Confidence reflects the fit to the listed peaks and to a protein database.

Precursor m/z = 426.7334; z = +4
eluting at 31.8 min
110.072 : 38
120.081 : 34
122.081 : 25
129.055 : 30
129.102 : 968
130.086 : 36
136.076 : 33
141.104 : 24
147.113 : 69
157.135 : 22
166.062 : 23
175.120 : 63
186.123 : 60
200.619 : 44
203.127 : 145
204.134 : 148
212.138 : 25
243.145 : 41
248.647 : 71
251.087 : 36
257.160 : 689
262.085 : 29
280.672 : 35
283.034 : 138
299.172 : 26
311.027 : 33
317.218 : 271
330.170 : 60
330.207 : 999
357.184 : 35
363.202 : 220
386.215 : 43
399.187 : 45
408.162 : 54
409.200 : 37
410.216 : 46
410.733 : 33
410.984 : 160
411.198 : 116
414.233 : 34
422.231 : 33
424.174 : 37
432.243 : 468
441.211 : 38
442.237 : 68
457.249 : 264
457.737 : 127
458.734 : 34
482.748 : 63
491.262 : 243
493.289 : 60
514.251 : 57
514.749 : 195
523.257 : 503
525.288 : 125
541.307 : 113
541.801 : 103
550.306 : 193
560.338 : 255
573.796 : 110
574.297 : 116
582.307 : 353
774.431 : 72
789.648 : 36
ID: GGKNAINM(+15.99)KDVKDLGK
Match probability: 0.99
Mods: oxidation on M8 | Mass error: +0.5 ppm | Intensity explained: 64% | Backbone bonds with an ion: 11 of 15 | Protein's organism: Homo sapiens | Order not fixed by the main ion series: G1-K3, A5-I6, M8-K9
Fragment assignments:
ion	m/z
y1-H2O	129.102
y1-NH3	130.086
y1	147.113
y2-H2O	186.123
y2	204.134
b3	243.145
int(NM(+15.99))	262.085
y5++	280.672
int(NAI)	299.172
y3	317.218
y6++	330.207
b4	357.184
b5-H2O	410.216
prec-CH4SO++++	410.733
b5-NH3	411.198
y4-H2O	414.233
prec-H2O++++	422.231
y4	432.243
y9-CH4SO++	493.289
b10-H2O++	514.251
b10-NH3++	514.749
b10++	523.257
y9++	525.288
b6	541.307
y10-CH4SO++	550.306
y5	560.338
y10-NH3++	573.796
y10-NH3++ isotope	574.297
y10++	582.307
y7	774.431

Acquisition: The material is from Homo sapiens. Digest: trypsin. Precursors were fragmented using HCD.